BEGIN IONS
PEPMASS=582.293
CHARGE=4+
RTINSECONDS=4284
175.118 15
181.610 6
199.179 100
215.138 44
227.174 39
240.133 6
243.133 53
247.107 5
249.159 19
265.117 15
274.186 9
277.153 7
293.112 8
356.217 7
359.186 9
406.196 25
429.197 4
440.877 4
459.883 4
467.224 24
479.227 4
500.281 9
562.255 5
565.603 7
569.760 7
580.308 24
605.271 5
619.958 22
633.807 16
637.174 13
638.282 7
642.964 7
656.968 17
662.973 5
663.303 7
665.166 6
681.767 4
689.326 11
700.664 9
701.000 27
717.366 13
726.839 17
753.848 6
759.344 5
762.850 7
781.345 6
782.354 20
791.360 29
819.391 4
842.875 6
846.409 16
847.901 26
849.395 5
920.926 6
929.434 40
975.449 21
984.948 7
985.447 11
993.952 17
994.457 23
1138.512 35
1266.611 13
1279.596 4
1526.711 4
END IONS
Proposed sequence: LLLEYLEE(cam)KYEEHLYER (likely); else LLLEYLEEK(cam)YEEHLYER (long shot)
Too few site-determining ions to place the modification firmly.
Source protein: Glutathione S-transferase class-mu 26 kDa isozyme (P08515) | Position in protein: 19-35
Annotated peaks for the first candidate:
y1	175.118
a2	199.179
internal LE-28	215.138
b2	227.174
internal LE	243.133
internal YL-28	249.159
internal EY-28	265.117
internal YL	277.153
internal EY	293.112
internal LLE	356.217
y5^2+	359.186
internal LEY	406.196
internal LEE(cam)	429.197
y3	467.224
y7-18^2+	479.227
y12^3+	565.603
y8^2+	569.760
y4	580.308
y13^3+	619.958
y9^2+	633.807
y14^3+	662.973
y14^3+ isotope	663.303
y15^3+	700.664
y5	717.366
y10^2+	726.839
y11-18^2+	782.354
y11^2+	791.360
y6	846.409
y12^2+	847.901
y13-17^2+	920.926
y13^2+	929.434
y7	975.449
y14-18^2+	984.948
y14-17^2+	985.447
y14^2+	993.952
y14^2+ isotope	994.457
y8	1138.512
y9	1266.611

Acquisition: Sample origin: Mus musculus. The sample: material: neutrophils; treatment: fMLP; bait GST-Rac1-G15A; extract: GST-Rac1-G15A pull-down, high-pH reversed-phase fractions. The digest was prepared with trypsin. How were the spectra acquired? On Orbitrap Fusion Lumos, using HCD.